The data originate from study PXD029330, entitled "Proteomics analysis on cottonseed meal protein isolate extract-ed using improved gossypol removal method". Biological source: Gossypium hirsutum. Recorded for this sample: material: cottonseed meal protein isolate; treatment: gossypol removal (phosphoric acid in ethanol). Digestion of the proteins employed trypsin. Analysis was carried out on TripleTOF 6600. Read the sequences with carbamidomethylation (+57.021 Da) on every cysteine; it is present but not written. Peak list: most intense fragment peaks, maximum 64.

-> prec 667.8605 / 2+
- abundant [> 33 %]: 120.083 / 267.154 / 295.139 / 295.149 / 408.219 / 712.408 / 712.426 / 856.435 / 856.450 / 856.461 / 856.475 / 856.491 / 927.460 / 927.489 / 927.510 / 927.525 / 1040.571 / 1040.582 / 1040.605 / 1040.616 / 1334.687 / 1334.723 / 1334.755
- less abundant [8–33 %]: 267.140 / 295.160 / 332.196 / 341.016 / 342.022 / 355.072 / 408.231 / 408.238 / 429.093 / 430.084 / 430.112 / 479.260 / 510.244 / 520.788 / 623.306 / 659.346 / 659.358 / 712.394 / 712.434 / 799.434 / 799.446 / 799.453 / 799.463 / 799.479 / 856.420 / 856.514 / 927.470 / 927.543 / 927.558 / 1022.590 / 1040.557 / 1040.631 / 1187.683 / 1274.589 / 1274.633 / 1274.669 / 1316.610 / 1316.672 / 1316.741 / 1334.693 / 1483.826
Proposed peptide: FFLAGSPQGGVVR (prob. 0.90)
Chemical formula: C62H95N17O16
Theoretical neutral mass: 1333.7143 Da
Precursor error: -5.9 ppm
Intensity explained: 30%
Residues whose order the peaks leave open: P7-R13
Explained peaks: {"712.408": "y7+", "799.446": "y8+", "856.461": "y9+", "927.510": "y10+", "1040.582": "y11+", "520.788": "y11++", "295.149": "b2+", "408.231": "b3+", "479.260": "b4+", "1022.590": "y11-H2O+", "267.154": "a2+", "659.346": "precursor-NH3++", "1334.723": "precursor+", "332.196": "internal FLA", "120.083": "imm(F)"}